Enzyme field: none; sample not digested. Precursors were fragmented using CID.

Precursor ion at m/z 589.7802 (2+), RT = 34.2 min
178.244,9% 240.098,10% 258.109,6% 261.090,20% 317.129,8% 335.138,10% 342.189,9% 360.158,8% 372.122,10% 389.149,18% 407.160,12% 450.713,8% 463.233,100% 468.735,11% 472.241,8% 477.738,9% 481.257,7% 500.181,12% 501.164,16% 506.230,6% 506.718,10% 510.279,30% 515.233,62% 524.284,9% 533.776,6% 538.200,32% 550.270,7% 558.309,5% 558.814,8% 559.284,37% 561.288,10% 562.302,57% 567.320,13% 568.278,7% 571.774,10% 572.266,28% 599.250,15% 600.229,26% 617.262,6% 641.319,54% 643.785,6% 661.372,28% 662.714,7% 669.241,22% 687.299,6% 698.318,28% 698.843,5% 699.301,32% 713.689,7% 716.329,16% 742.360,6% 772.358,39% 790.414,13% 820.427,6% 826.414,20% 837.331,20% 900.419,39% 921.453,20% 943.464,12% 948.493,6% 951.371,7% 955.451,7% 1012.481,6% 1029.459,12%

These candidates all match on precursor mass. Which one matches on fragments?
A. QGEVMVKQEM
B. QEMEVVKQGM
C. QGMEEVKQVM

QEMEVVKQGM (B). Matches among the b and y ions: 1 for A, 10 for B and 1 for C.

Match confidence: near certain
Fragment ions: b2-H2O at 240.098, b2 at 258.109, EM internal at 261.090, y3-H2O at 317.129, y3 at 335.138, MEV internal at 360.158, b3-NH3 at 372.122, b3 at 389.149, y4 at 463.233, b8-H2O 2+ at 477.738, b4-H2O at 500.181, b4-NH3 at 501.164, y5 at 562.302, b5-H2O at 599.250, b5-NH3 at 600.229, b5 at 617.262, y6 at 661.372, b6-H2O at 698.318, b6-NH3 at 699.301, b6 at 716.329, y7 at 790.414, b7-H2O at 826.414, y8 at 921.453, b8-NH3 at 955.451, b9-NH3 at 1012.481